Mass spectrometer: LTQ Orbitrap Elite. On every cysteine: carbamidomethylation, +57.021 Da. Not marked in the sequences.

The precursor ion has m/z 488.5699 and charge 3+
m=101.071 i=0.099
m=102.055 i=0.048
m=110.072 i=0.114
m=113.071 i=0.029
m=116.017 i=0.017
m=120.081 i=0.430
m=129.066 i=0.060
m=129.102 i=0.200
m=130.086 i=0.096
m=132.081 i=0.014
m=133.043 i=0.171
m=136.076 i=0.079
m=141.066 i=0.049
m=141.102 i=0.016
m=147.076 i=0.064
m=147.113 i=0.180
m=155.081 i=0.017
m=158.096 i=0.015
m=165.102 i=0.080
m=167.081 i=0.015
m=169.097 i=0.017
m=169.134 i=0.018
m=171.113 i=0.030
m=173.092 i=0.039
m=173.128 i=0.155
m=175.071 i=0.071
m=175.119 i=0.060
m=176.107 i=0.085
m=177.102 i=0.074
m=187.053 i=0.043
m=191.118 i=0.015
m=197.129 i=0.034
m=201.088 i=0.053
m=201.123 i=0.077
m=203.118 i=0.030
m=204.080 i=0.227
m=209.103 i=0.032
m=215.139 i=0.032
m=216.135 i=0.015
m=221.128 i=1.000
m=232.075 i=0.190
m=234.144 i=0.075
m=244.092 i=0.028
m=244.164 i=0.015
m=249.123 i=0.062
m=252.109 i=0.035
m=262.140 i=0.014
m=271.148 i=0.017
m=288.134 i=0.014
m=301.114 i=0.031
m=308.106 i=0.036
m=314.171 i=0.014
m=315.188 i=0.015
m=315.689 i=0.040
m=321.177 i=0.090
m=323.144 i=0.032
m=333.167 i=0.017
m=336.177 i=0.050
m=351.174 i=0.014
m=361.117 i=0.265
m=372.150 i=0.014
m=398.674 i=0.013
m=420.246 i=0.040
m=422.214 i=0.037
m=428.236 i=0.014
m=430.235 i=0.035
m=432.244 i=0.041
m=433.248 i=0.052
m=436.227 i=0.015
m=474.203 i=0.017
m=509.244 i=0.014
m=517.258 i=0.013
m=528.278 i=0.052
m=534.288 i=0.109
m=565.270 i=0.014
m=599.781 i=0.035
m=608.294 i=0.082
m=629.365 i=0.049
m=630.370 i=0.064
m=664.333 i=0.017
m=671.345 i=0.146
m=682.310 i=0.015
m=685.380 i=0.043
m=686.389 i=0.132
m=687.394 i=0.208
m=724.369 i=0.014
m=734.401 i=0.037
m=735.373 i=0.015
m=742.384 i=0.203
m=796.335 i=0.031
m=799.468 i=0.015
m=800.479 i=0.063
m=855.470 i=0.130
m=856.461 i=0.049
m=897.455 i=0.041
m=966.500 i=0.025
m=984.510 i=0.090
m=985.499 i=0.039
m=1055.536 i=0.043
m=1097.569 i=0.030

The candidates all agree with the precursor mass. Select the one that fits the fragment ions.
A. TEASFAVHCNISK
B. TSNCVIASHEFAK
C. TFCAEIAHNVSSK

Candidate C, TFCAEIAHNVSSK. A count of matched b and y ions gives 3 for A, 1 for B and 14 for C.

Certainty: confident, 99%
Peak labels:
  147.11 y1
  234.14 y2
  321.18 y3
  420.25 y4
  534.29 y5
  671.35 y6
  336.18 y6^2
  742.38 y7
  855.47 y8
  428.24 y8^2
  984.51 y9
  528.28 y10^2
  608.29 y11^2
  249.12 b2
  129.10 y1-H2O
  130.09 y1-NH3
  216.14 y2-H2O
  517.26 y5-NH3
  724.37 y7-H2O
  966.50 y9-H2O
  599.78 y11-NH3^2
  221.13 a2
  147.08 internal SS-CO
  173.09 internal AE-CO
  175.07 internal SS
  201.09 internal AE
  204.08 internal CA-CO
  209.10 internal AH
  232.08 internal CA
  252.11 internal HN
  308.11 internal FC
  314.17 internal AEI
  323.14 internal AHN
  351.17 internal HNV
  361.12 internal CAE
  422.21 internal AHNV
  436.23 internal IAHN
  474.20 internal CAEI
  102.06 imm. E
  110.07 imm. H
  120.08 imm. F
  133.04 imm. C(cam)
  856.46 y8 isotope
  985.50 y9 isotope